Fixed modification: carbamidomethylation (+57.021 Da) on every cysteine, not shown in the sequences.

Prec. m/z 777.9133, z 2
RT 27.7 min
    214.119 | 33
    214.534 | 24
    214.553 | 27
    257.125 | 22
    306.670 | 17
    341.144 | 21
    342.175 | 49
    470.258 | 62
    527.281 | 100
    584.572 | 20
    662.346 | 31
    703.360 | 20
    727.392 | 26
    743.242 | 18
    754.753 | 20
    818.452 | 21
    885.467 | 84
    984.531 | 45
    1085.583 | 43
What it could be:
* NVQQTVSAK[Lactyl]GPPEK - moderate
Observed mass: 1553.812 Da
Fragment assignments:
    214.119 | 33 (b2)
    214.534 | 24 (unassigned)
    214.553 | 27 (unassigned)
    257.125 | 22 (internal QQ)
    306.670 | 17 (unassigned)
    341.144 | 21 (unassigned)
    342.175 | 49 (b3)
    470.258 | 62 (y4)
    527.281 | 100 (y5)
    584.572 | 20 (unassigned)
    662.346 | 31 (y12-H2O++)
    703.360 | 20 (unassigned)
    727.392 | 26 (y6)
    743.242 | 18 (unassigned)
    754.753 | 20 (unassigned)
    818.452 | 21 (unassigned)
    885.467 | 84 (y8)
    984.531 | 45 (y9)
    1085.583 | 43 (y10)

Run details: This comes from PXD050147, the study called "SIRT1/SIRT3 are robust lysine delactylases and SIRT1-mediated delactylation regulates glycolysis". Sample: Homo sapiens. Recorded for this sample: strain: HepG2; material: cells; health: hepatoblastoma; genotype: SIRT1 knockout; extract: lysine lactylation peptide enrichment (pan anti-Kla). Proteins were subjected to digestion with trypsin. Spectra from Q Exactive HF, fragmentation method HCD.